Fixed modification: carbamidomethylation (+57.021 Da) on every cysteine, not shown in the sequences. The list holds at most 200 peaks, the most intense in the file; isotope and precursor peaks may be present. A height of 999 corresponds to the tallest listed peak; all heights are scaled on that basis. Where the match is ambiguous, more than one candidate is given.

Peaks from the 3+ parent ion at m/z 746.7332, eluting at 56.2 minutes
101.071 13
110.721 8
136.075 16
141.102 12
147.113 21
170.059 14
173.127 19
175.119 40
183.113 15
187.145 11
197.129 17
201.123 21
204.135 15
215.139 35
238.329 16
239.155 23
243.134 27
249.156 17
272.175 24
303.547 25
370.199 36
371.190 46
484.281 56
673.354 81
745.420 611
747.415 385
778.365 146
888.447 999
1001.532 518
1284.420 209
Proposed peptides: {"LEQLQQNLGNVLSQQQEIR": "90%"}
Modified residues: none | Elemental formula: C94H160N30O33 | Calculated monoisotopic mass: 2237.1764 Da | Mass error: +0.6 ppm | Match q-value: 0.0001 | Source protein: HNH nuclease domain-containing protein (CHLRE_09g403900v5, A8J1M7) | Location: 97-115 | Organism: Chlamydomonas reinhardtii | Observed mass: 2237.178 Da
Ions assigned:
- y7, 888.45
- y8, 1001.53
- y5, 673.35
- b4, 484.28
- b3, 371.19
- y1, 175.12
- a2, 215.14
- b2, 243.13
- int LS, 201.12
- int LS-28, 173.13
- int LS-18, 183.11
- imm Q, 101.07

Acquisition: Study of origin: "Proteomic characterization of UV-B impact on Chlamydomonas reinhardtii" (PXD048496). Species of origin: Chlamydomonas reinhardtii. The study examines how UV-B exposure changes the proteome of the green alga Chlamydomonas reinhardtii, with attention to photoprotection and light-harvesting complex proteins. Cells were exposed to UV-B or kept under a UV-B-blocking filter, both under dim white light, for 16 h, in three biological replicates each. Conditions of this sample: material: cells, membrane-enriched pellet; treatment: control (UV-B blocked); time: 16 h; medium: High Salt Medium. Proteolysis was carried out with trypsin. Instrument of acquisition: Q Exactive HF.